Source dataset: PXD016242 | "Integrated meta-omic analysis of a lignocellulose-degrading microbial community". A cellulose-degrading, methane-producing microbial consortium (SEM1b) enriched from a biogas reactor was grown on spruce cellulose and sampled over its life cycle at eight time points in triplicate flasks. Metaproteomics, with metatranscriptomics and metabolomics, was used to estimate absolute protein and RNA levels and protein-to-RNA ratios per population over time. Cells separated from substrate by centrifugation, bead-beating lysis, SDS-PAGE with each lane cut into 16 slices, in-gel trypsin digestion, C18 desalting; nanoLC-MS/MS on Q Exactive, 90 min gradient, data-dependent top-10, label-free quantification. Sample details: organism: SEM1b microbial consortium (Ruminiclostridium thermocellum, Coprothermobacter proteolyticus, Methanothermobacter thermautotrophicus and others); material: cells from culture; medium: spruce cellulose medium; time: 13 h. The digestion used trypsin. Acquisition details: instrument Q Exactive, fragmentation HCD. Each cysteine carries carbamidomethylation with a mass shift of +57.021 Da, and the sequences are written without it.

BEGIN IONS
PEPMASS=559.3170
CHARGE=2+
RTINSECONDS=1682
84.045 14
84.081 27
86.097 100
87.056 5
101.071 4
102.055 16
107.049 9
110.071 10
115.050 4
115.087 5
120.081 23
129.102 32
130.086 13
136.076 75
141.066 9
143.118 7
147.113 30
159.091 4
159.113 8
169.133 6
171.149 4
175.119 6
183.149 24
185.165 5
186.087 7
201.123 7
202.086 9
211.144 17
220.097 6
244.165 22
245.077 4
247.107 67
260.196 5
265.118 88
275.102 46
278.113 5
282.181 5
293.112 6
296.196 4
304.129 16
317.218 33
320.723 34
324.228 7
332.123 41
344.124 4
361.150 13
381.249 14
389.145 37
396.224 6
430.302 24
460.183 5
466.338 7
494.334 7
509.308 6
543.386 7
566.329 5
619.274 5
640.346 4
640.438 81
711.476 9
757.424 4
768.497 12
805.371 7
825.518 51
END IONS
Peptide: EYGGAPLLGLK, probability 0.99
Mods: none; Formula: C52H84N12O15; Mass error: +1.4 ppm; Bonds covered: 9 of 10; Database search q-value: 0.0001; From protein: Phosphate acyltransferase (plsX, A0A1H2YQ55); Precursor neutral mass: 1116.619 Da; Order not fixed by the main ion series: E1-Y2
Peak assignments:
147.11	y1
260.20	y2
317.22	y3
430.30	y4
543.39	y5
640.44	y6
320.72	y6(2+)
711.48	y7
768.50	y8
825.52	y9
293.11	b2
129.10	y1-H2O
130.09	y1-NH3
275.10	b2-H2O
332.12	b3-H2O
389.15	b4-H2O
460.18	b5-H2O
102.06	a1
265.12	a2
87.06	int. GG-CO
115.05	int. GG
183.15	int. PL-CO
186.09	int. GGA
211.14	int. PL
278.11	int. YGG
282.18	int. APL
324.23	int. PLL
381.25	int. PLLG
494.33	int. PLLGL
84.05	immonium E-H2O
84.08	immonium K-NH3
86.10	immonium L/I
136.08	immonium Y